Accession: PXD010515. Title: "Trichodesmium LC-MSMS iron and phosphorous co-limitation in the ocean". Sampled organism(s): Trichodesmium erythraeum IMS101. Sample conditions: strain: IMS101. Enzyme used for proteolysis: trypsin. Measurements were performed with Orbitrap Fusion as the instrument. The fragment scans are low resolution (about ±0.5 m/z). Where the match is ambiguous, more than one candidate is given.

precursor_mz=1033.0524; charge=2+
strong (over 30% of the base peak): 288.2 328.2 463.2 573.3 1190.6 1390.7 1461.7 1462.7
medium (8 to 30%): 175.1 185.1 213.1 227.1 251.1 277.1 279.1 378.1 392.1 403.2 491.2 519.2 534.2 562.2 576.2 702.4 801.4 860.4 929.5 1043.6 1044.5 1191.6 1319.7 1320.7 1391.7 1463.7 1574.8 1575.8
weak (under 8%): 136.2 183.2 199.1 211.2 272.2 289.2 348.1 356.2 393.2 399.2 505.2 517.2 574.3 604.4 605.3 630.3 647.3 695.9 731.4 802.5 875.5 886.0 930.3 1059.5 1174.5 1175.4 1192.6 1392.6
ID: IVDYLAAEFNKVEGIDLR 99%
Mods: none
Elemental formula: C94H149N23O29
Share of listed intensity explained: 74%
Cleavages seen: 15 of 17
Neutral mass: 2064.090 Da
Residues whose order the peaks leave open: I1-V2, G14-I15
Peak labels: 136.2 imm(Y); 175.1 y1; 185.1 a2; 213.1 b2; 288.2 y2; 328.2 b3; 403.2 y3; 463.2 a4; 491.2 b4; 573.3 y5; 574.3 y5 M+1; 604.4 b5; 647.3 a6; 695.9 y12²⁺; 702.4 y6; 731.4 y13²⁺; 801.4 y7; 802.5 y7 M+1; 875.5 b8; 929.5 y8; 1043.6 y9; 1044.5 y9 M+1; 1190.6 y10; 1191.6 y10 M+1; 1319.7 y11; 1320.7 y11 M+1; 1390.7 y12; 1391.7 y12 M+1; 1461.7 y13; 1462.7 y13 M+1; 1574.8 y14; 1575.8 y14 M+1